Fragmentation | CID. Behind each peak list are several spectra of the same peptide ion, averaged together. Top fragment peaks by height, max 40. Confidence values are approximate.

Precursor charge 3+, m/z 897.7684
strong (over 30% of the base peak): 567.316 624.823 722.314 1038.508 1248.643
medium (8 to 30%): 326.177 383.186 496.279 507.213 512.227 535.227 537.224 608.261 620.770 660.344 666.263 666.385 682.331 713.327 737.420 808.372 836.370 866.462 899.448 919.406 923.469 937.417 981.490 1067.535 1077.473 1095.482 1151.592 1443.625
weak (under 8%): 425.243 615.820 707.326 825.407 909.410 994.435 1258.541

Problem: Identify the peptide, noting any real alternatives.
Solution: LGFGC(cam)MGLTGTYNAPLGDEAVAAVVAH (high, 99%)

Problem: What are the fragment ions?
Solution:
y3: 326.177
y4: 425.243
y5: 496.279
y6: 567.316
y7: 666.385
y8: 737.420
y9: 866.462
y10: 981.490
y11: 1038.508
y12: 1151.592
y13: 1248.643
y13++: 624.823
y14++: 660.344
b5: 535.227
b6: 666.263
b8: 836.370
b9: 937.417
b10: 994.435
b11: 1095.482
b12: 1258.541
b14: 1443.625
y13-H2O++: 615.820
b9-H2O: 919.406
b11-H2O: 1077.473
a8: 808.372
a9: 909.410
internal PLGD: 383.186
internal PLGDE: 512.227